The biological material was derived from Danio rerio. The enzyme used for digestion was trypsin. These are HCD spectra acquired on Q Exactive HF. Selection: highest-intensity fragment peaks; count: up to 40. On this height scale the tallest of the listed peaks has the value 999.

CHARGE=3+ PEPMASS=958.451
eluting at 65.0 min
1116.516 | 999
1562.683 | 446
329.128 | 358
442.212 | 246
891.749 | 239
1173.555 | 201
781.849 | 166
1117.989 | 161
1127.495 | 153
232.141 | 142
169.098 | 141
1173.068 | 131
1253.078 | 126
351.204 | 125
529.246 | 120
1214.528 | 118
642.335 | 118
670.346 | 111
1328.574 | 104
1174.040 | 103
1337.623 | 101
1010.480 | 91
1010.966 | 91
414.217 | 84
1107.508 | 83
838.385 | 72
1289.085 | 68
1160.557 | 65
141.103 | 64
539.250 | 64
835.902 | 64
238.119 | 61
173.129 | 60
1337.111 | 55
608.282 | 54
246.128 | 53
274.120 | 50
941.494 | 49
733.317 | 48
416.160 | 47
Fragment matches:
141.103 → internal-PA-CO
169.098 → internal-PA
173.129 → a2
232.141 → y2
329.128 → internal-PAC[+57.0215]
351.204 → b4-H2O
416.160 → internal-SPAC[+57.0215]
442.212 → internal-PAC[+57.0215]L
529.246 → b5
608.282 → y5
642.335 → b6
733.317 → y12^2+
781.849 → y13^2+
838.385 → y14^2+
891.749 → y24^3+
1010.480 → y18^2+
1107.508 → y20-H2O^2+
1116.516 → y20^2+
1127.495 → y9
1173.068 → y21^2+
1214.528 → y10
1253.078 → y22^2+
1328.574 → y11
1337.111 → y24^2+
1337.623 → y24^2+ isotope
1562.683 → y13
Plausible peptides:
- ISPAC[+57.0215]LPDSGSILPHNSPC[+57.0215]YVTGW[+31.9898]GR (highly likely)
Modified residues: carbamidomethylation on C5, carbamidomethylation on C19 and dioxidation on W24
Source protein: pancreatic elastase II (ela2, F1Q5I4)
Measured neutral mass: 2872.331 Da